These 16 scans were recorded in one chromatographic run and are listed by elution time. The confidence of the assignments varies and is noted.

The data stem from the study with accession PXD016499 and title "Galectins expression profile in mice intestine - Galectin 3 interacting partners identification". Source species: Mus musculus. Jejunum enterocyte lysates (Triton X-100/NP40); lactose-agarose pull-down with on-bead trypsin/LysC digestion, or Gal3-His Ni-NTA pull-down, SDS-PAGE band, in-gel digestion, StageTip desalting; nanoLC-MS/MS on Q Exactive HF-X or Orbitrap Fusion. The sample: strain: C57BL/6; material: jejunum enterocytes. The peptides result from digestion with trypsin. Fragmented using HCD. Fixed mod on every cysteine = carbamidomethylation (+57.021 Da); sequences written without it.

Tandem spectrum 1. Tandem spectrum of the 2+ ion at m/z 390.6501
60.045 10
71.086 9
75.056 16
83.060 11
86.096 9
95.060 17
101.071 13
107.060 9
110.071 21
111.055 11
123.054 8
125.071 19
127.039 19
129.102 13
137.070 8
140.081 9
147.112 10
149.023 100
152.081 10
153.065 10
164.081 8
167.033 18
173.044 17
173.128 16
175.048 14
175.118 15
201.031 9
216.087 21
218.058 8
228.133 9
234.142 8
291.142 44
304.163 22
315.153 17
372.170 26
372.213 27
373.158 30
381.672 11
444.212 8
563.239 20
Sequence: GCSGDER, good, 90%
Peak identities: y1 175.118 | y2 304.163 | y5 563.239 | b2 218.058 | S immonium 60.045

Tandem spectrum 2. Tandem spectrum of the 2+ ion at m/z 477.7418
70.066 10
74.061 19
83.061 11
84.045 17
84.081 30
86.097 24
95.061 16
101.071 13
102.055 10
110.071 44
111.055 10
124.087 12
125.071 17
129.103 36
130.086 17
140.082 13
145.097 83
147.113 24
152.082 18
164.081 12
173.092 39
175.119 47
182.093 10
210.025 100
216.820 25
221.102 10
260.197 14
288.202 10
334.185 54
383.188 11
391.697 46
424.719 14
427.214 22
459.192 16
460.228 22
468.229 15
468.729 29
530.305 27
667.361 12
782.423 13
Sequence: TADHNQLR, firm, 99%
Peak identities: y1 175.119 | y2 288.202 | y4 530.305 | y5 667.361 | y5²⁺ 334.185 | y6²⁺ 391.697 | y7²⁺ 427.214 | b2 173.092 | y6-NH3²⁺ 383.188 | a1 74.061 | a2 145.097 | precursor-H2O²⁺ 468.729 | Q-NH3 immonium 84.045 | L/I immonium 86.097 | Q immonium 101.071 | H immonium 110.071

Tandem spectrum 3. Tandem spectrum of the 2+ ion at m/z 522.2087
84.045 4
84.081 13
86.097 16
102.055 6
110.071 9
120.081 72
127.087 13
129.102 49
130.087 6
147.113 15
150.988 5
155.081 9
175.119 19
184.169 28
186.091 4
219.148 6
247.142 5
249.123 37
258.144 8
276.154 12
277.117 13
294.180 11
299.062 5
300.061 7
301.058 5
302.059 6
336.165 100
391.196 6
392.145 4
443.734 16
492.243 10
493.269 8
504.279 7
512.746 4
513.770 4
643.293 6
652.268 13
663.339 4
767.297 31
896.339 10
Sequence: FEDCTSER, firm, 99%
Peak identities: y1 175.119 | y3 391.196 | y4 492.243 | y5 652.268 | y6 767.297 | y7 896.339 | b2 277.117 | b3 392.145 | a2 249.123 | E-H2O immonium 84.045 | E immonium 102.055 | F immonium 120.081

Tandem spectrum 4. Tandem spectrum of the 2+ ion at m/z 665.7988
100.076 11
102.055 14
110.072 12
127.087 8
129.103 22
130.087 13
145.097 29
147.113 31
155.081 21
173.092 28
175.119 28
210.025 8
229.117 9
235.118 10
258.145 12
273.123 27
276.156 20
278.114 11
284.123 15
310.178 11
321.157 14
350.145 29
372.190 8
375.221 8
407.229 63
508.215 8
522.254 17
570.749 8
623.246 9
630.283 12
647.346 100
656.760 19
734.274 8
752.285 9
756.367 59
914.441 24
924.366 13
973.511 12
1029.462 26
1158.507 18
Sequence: ATEDGTPHDPYK, firm, 99%
Peak identities: y1 147.113 | y2 310.178 | y3 407.229 | y4 522.254 | y6 756.367 | y8 914.441 | y9 1029.462 | y10 1158.507 | y11²⁺ 630.283 | b2 173.092 | b9 924.366 | y1-H2O 129.103 | y1-NH3 130.087 | y10-H2O²⁺ 570.749 | b2-H2O 155.081 | b3-H2O 284.123 | a2 145.097 | int PH 235.118 | int PHD 350.145 | E immonium 102.055 | H immonium 110.072

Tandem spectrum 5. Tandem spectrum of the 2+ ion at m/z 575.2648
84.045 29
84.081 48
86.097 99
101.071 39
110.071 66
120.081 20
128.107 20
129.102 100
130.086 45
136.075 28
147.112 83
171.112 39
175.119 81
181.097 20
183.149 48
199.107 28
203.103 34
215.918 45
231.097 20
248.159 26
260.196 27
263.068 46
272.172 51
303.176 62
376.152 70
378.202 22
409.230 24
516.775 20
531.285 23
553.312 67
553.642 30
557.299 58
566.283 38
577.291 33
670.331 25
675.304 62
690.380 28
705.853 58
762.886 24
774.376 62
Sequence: M[Oxidation]DLVQEDQR, firm, 99%
Peak identities: y1 175.119 | y2 303.176 | y5 675.304 | y6 774.376 | b2 263.068 | b3 376.152 | E-H2O immonium 84.045 | L/I immonium 86.097 | Q immonium 101.071

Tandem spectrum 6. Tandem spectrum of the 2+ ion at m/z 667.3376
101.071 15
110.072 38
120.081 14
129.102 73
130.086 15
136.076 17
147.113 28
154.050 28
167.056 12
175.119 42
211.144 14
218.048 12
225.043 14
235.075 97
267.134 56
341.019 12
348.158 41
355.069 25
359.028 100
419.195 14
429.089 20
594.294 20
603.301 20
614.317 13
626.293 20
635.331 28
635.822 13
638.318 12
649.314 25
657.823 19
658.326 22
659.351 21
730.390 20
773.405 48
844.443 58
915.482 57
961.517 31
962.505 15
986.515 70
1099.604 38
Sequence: SM[Oxidation]IAAAGYQHIR, firm, 99%
Peak identities: y1 175.119 | y6 773.405 | y7 844.443 | y8 915.482 | y9 986.515 | y10 1099.604 | b2 235.075 | b3 348.158 | b4 419.195 | precursor-H2O²⁺ 658.326 | Q immonium 101.071 | H immonium 110.072 | Y immonium 136.076

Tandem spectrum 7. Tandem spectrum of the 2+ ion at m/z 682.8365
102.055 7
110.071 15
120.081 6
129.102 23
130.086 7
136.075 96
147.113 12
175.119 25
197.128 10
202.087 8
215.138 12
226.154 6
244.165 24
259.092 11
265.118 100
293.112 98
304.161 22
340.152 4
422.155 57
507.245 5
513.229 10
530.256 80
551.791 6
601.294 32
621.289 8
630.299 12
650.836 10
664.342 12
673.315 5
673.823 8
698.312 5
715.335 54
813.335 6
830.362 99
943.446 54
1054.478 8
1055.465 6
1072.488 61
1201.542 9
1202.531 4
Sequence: FDHEM[Oxidation]FGLKPK, good, 90%
Peak identities: y1 147.113 | y2 244.165 | y9²⁺ 551.791 | y1-H2O 129.102 | y1-NH3 130.086 | y2-H2O 226.154 | b10-NH3 1201.542 | precursor-CH4SO²⁺ 650.836 | precursor-H2O²⁺ 673.823 | E immonium 102.055 | H immonium 110.071 | F immonium 120.081

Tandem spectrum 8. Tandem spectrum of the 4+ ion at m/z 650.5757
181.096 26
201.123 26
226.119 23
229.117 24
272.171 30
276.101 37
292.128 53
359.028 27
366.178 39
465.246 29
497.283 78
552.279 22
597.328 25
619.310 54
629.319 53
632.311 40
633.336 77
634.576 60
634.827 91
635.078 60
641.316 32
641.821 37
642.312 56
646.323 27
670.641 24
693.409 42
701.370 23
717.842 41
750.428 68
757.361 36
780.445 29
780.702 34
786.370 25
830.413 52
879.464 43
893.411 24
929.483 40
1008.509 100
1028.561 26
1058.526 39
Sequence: TSNRPLM[Oxidation]VIHHLDECPHSQALK, tentative, 60%
Peak identities: y7 780.445 | y12²⁺ 717.842 | y13²⁺ 786.370 | b9 1028.561 | b14²⁺ 830.413 | b20³⁺ 780.702 | precursor-CH4SO⁴⁺ 634.576 | precursor-NH3⁴⁺ 646.323 | precursor-CH4SO⁴⁺+i 634.827 | precursor-CH4SO⁴⁺+2i 635.078

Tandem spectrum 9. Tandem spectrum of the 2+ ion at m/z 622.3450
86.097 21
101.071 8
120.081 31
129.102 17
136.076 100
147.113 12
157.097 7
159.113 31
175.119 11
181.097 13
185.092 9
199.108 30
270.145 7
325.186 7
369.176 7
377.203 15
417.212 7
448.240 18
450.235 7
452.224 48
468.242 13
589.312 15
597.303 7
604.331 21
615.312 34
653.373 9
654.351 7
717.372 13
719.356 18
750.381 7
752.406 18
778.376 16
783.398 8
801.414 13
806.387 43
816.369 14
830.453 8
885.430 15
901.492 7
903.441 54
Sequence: LTQALQGPLM[Oxidation]R, good, 90%
Peak identities: y1 175.119 | y5 589.312 | y6 717.372 | y7 830.453 | y8 901.492 | y6-CH4SO 653.373 | b3-H2O 325.186 | L/I immonium 86.097 | Q immonium 101.071

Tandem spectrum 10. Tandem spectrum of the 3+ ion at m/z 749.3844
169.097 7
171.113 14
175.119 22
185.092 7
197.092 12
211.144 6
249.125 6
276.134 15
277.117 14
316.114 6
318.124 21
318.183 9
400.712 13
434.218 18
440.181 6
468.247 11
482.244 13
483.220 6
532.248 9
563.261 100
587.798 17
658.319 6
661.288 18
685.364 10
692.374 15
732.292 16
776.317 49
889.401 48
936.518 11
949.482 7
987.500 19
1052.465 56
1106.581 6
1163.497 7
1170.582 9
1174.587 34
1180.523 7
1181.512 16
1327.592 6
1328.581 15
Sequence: LGHNQLHYLSM[Oxidation]GGLQISSFK, good, 90%
Peak identities: y4 468.247 | y9 936.518 | y11 1170.582 | b2 171.113 | b7²⁺ 400.712 | b8²⁺ 482.244 | y11-CH4SO 1106.581
Likely interfering peptide: AVFQYIDENQDR, 2+, precursor 749.35. Ions: y1 175.119 | b3 318.183 | y4 532.248 | y5 661.288 | y6 776.317 | y7 889.401 | y8 1052.465 | y9 1180.523 | y10 1327.592

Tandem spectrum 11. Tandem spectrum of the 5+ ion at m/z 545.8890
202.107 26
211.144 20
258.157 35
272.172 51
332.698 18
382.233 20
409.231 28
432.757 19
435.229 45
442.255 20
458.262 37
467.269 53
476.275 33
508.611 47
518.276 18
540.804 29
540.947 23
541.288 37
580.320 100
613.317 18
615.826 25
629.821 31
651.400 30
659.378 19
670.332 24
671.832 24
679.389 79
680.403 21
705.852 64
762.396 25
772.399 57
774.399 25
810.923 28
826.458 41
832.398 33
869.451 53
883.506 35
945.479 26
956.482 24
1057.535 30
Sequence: RLLSHGVTSFCPTLVTSPPEVYHK, good, 90%
Peak identities: y6 772.399 | y7 869.451 | y7²⁺ 435.229 | y8 956.482 | y9 1057.535 | b6²⁺ 332.698 | b7²⁺ 382.233 | b8²⁺ 432.757 | b9²⁺ 476.275 | b11²⁺ 629.821 | b9-H2O²⁺ 467.269 | b10-H2O²⁺ 540.804 | b10-NH3²⁺ 541.288

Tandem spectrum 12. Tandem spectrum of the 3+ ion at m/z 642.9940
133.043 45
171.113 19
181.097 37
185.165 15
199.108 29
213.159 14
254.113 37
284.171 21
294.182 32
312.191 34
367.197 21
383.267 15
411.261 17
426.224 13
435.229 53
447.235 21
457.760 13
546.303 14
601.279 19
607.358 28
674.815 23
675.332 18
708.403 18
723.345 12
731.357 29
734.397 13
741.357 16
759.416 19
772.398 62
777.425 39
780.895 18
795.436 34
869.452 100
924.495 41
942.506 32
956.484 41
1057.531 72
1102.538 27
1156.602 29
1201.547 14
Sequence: [Acetyl]-PNIVLFSGSSHQDLSQR, good, 90%
Peak identities: y11 1201.547 | y11²⁺ 601.279 | y12²⁺ 674.815 | y13²⁺ 731.357 | y14²⁺ 780.895 | b2 254.113 | b3 367.197 | b6-H2O 708.403 | b7-H2O 795.436

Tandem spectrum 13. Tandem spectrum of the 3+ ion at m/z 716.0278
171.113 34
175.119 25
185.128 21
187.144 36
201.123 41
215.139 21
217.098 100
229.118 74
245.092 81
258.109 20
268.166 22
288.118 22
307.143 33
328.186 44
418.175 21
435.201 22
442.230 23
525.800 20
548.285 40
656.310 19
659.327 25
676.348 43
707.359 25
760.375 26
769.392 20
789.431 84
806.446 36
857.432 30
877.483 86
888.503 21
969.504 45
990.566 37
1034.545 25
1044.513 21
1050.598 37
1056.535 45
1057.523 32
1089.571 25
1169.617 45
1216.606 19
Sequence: VEVITGEEAESNVLQIQCK, firm, 99%
Peak identities: y2 307.143 | y3 435.201 | y4 548.285 | y5 676.348 | y6 789.431 | y7 888.503 | y9 1089.571 | b2 229.118 | b3 328.186 | b8 857.432 | y3-NH3 418.175 | y5-NH3 659.327 | a2 201.123 | int TGE 288.118

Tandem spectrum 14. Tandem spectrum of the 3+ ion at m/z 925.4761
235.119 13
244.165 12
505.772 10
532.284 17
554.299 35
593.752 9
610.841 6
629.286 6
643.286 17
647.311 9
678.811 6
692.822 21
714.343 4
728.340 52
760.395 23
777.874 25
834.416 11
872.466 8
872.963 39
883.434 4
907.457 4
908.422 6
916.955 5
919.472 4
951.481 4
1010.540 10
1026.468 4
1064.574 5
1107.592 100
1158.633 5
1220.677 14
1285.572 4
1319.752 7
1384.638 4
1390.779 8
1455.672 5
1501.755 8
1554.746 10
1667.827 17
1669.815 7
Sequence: KTCEEHQLCVVAVLPHILDTGAAGR, firm, 99%
Peak identities: y6 532.284 | y7 647.311 | y8 760.395 | y10 1010.540 | y10²⁺ 505.772 | y11 1107.592 | y11²⁺ 554.299 | y12 1220.677 | y12²⁺ 610.841 | y13 1319.752 | y14 1390.779 | b8 1026.468 | b9²⁺ 593.752 | b10 1285.572 | b10²⁺ 643.286 | b11 1384.638 | b11²⁺ 692.822 | b12 1455.672 | b12²⁺ 728.340 | b13 1554.746 | b13²⁺ 777.874 | b14 1667.827 | b14²⁺ 834.416 | b16²⁺ 951.481 | precursor-H2O³⁺ 919.472 | int PH 235.119

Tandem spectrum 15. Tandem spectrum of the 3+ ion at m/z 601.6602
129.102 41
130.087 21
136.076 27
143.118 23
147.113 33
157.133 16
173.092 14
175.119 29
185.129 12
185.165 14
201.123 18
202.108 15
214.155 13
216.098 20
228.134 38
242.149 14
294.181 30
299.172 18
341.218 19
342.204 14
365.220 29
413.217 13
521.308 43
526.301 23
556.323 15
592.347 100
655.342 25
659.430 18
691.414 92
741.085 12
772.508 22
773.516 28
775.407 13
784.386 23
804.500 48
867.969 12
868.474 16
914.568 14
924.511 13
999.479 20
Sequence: VQGGALEESQLVAGVAFK, firm, 99%
Peak identities: y1 147.113 | y2 294.181 | y3 365.220 | y5 521.308 | y6 592.347 | y7 691.414 | y8 804.500 | b2 228.134 | b5 413.217 | b6 526.301 | b7 655.342 | b8 784.386 | b10 999.479 | y1-H2O 129.102 | y1-NH3 130.087 | int AL-CO 157.133 | int AL 185.129 | int QL-CO 214.155 | int SQ 216.098 | int QL 242.149 | int GGAL 299.172 | int QLV 341.218

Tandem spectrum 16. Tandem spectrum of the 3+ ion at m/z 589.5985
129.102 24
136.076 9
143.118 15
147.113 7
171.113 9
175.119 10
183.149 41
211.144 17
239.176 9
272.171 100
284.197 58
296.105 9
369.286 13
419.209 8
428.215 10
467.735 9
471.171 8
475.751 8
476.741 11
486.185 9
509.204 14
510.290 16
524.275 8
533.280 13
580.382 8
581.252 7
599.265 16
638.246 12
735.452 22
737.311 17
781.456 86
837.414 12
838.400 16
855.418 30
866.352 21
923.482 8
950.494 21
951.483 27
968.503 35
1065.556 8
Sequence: GICYFFIEVECSDK, good, 90%
Peak identities: y1 147.113 | y4 509.204 | y5 638.246 | y6 737.311 | y7 866.352 | b2 171.113 | y1-H2O 129.102 | a2 143.118 | Y immonium 136.076